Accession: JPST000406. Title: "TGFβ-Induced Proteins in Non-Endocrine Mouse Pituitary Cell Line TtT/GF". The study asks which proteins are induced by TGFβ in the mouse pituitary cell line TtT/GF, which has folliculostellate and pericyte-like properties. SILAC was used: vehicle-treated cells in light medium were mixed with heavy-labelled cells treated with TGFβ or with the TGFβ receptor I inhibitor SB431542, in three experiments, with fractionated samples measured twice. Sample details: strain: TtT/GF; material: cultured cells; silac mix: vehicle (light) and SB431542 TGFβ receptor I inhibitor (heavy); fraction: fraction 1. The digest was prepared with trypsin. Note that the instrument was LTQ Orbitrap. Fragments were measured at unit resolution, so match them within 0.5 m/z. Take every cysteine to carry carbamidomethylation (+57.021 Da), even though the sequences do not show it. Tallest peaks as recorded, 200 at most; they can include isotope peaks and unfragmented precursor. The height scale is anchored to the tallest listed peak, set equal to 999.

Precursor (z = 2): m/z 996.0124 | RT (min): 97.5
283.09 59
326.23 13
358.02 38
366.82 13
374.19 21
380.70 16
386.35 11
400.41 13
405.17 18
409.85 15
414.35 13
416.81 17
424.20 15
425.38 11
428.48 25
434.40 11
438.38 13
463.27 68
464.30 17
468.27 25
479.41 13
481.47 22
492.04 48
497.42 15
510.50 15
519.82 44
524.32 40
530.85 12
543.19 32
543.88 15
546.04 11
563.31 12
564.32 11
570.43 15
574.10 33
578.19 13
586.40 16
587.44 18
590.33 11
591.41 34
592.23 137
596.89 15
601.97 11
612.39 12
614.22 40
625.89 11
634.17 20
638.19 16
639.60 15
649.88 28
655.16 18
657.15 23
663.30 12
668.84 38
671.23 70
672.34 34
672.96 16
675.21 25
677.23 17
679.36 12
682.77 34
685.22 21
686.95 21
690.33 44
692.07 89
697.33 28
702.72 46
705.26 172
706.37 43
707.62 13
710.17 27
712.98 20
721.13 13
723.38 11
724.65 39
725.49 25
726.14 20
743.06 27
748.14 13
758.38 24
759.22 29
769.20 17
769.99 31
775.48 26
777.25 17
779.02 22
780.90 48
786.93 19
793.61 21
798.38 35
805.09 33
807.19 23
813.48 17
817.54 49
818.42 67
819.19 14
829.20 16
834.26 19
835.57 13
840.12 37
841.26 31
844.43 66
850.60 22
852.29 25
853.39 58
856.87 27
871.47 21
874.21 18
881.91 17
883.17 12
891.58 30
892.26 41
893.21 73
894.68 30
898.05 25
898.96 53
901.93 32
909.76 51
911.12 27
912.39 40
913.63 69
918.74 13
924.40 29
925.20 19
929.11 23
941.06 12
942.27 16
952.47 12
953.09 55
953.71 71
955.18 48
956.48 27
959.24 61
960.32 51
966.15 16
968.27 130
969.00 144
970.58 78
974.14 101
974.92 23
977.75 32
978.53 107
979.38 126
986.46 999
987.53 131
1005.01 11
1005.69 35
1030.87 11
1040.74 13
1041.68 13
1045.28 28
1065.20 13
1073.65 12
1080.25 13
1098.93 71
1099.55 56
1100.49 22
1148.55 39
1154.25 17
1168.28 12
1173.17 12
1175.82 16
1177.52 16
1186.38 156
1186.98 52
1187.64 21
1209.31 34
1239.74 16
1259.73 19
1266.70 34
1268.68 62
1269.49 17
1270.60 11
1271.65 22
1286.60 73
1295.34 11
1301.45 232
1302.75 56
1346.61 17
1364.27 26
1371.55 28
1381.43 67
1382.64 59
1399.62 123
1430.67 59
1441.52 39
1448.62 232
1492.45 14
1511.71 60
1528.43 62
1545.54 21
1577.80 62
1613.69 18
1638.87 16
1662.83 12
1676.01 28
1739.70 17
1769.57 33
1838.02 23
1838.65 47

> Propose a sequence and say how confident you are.
IGDQEFDSLPALLEFYK[Label:13C(6)] (99%)

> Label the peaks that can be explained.
463.27  y3
464.30  y3 13C
543.19  b5
592.23  y4
690.33  b6
705.26  y5
706.37  y5 13C
818.42  y6
871.47  y7-18
892.26  b8
968.27  y8-18
986.46  y8
987.53  y8 13C
1099.55  y9
1100.49  y9 13C
1186.38  y10
1286.60  b12
1301.45  y11
1399.62  b13
1430.67  y12-18
1448.62  y12
1511.71  b14-17
1577.80  y13